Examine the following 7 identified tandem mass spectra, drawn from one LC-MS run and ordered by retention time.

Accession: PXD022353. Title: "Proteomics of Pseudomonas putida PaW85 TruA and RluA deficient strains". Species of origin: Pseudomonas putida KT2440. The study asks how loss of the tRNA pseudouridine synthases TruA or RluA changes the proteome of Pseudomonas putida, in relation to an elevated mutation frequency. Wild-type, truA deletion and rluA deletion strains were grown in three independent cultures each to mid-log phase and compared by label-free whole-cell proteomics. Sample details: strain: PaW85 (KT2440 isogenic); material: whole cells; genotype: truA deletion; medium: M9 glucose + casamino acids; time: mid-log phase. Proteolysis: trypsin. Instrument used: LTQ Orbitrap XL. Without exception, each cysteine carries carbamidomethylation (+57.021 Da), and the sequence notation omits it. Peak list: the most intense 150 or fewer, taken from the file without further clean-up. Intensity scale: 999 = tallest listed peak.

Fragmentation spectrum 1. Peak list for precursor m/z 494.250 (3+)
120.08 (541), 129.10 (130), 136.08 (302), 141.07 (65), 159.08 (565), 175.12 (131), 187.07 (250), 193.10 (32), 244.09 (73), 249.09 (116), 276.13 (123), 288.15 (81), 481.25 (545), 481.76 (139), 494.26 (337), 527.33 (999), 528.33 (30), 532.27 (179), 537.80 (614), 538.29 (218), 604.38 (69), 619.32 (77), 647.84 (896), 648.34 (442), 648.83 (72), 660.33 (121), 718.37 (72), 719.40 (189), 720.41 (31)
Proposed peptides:
1. DAGYLGMNQVTRR - 90%
Explained peaks: 136.08 imm(Y), 159.08 a2, 175.12 y1, 187.07 b2, 244.09 b3, 481.25 y8(2+), 481.76 y8(2+) isotope, 537.80 y9(2+), 538.29 y9(2+) isotope, 619.32 y10(2+), 647.84 y11(2+), 648.34 y11(2+) isotope, 648.83 y11(2+) 2nd isotope

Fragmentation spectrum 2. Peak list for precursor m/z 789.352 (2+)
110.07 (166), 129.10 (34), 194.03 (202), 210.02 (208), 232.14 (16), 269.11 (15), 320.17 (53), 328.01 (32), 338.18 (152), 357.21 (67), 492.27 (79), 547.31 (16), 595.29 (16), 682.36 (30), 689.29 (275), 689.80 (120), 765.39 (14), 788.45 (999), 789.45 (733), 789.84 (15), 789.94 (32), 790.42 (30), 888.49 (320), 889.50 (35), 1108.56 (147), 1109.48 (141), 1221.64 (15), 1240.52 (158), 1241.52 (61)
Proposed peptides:
1. SLHMDNDAVSFEGR - 90%
Explained peaks: 110.07 imm(H), 232.14 y2, 269.11 internal HM, 320.17 b3-H2O, 338.18 b3, 595.29 y5, 689.29 y12(2+), 689.80 y12(2+) isotope, 765.39 y7, 1109.48 y10, 1240.52 y11, 1241.52 y11 isotope

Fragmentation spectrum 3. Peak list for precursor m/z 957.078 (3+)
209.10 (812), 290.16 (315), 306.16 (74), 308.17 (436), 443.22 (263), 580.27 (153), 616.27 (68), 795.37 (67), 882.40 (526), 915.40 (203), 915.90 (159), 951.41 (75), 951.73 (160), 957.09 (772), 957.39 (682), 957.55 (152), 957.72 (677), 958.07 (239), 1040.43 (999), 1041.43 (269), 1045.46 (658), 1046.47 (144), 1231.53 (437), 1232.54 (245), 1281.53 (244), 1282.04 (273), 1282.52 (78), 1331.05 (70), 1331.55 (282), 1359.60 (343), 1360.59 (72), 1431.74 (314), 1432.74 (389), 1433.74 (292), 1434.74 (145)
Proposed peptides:
1. HAVWCQEEPMNQGAWYSSQHHMR - 99%
Explained peaks: 209.10 b2, 290.16 b3-H2O, 306.16 y2, 308.17 b3, 443.22 y3, 580.27 y4, 616.27 y9(2+), 795.37 y6, 882.40 y7, 915.40 y15(2+), 915.90 y15(2+) isotope, 951.41 precursor-NH3(3+), 1040.43 b8, 1041.43 b8 isotope, 1045.46 y8, 1046.47 y8 isotope, 1231.53 y9, 1232.54 y9 isotope, 1281.53 y20(2+), 1282.04 y20(2+) isotope, 1282.52 b21(2+), 1331.05 y21(2+), 1359.60 y11, 1360.59 y11 isotope

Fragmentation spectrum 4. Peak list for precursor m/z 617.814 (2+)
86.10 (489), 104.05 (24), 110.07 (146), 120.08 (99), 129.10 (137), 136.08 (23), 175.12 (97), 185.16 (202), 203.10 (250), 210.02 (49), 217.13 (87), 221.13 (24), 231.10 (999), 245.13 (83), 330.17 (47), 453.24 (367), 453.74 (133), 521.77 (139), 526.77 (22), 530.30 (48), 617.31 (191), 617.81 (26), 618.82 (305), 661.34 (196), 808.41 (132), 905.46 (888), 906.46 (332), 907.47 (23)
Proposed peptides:
1. TEVPFMINQR - 99%
Explained peaks: 86.10 imm(L/I), 104.05 imm(M), 120.08 imm(F), 175.12 y1, 203.10 a2, 217.13 internal PF-CO, 231.10 b2, 245.13 internal PF, 330.17 b3, 453.24 y7(2+), 453.74 y7(2+) isotope, 530.30 y4, 617.81 precursor(2+), 661.34 y5, 808.41 y6, 905.46 y7, 906.46 y7 isotope, 907.47 y7 2nd isotope

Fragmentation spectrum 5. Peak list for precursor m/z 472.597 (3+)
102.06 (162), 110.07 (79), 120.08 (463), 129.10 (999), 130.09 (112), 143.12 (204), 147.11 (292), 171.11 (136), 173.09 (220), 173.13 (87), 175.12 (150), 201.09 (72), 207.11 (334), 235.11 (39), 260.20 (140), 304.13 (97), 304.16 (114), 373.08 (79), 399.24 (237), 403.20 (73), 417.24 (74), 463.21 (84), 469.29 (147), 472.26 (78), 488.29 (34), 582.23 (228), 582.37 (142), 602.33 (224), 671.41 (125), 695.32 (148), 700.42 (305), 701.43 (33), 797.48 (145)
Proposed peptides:
1. SFSVPTPPLETLK - 90%
Explained peaks: 102.06 imm(E), 120.08 imm(F), 129.10 y1-H2O, 130.09 y1-NH3, 147.11 y1, 207.11 a2, 235.11 b2, 260.20 y2, 304.13 b3-H2O, 399.24 y7(2+), 403.20 b4-H2O, 700.42 y6, 701.43 y6 isotope, 797.48 y7

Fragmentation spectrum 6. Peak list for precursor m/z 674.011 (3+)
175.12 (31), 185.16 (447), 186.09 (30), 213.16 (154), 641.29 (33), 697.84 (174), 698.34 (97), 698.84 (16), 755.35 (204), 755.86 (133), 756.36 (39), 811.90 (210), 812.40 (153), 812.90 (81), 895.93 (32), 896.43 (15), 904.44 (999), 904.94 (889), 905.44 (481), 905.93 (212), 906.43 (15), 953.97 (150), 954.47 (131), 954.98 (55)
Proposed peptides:
1. IVGQLDLTTEEMREVMR - 90%
Explained peaks: 175.12 y1, 185.16 a2, 186.09 internal GQ, 213.16 b2, 641.29 y10(2+), 697.84 y11(2+), 698.34 y11(2+) isotope, 698.84 y11(2+) 2nd isotope, 755.35 y12(2+), 755.86 y12(2+) isotope, 756.36 y12(2+) 2nd isotope, 811.90 y13(2+), 812.40 y13(2+) isotope, 812.90 y13(2+) 2nd isotope, 895.93 y15-NH3(2+), 896.43 y15-NH3(2+) isotope, 904.44 y15(2+), 904.94 y15(2+) isotope, 905.44 y15(2+) 2nd isotope, 905.93 y15(2+) 3rd isotope, 953.97 y16(2+), 954.47 y16(2+) isotope, 954.98 y16(2+) 2nd isotope

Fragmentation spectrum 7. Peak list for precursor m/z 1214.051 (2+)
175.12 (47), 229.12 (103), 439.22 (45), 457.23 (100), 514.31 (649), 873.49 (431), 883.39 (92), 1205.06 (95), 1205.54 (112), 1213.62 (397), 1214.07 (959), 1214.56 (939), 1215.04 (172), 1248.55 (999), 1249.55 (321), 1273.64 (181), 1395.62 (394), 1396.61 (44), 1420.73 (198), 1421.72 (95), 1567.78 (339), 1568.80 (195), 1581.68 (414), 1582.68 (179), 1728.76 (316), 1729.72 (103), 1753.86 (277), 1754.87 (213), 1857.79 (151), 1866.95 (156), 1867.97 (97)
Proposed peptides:
1. EVLDLEFGEFPHMTFEEAMR - 90%
Explained peaks: 175.12 y1, 229.12 b2, 439.22 b4-H2O, 457.23 b4, 883.39 y7, 1205.06 precursor-H2O(2+), 1205.54 precursor-NH3(2+), 1248.55 y10, 1249.55 y10 isotope, 1395.62 y11, 1396.61 y11 isotope, 1581.68 y13, 1582.68 y13 isotope, 1728.76 y14, 1857.79 y15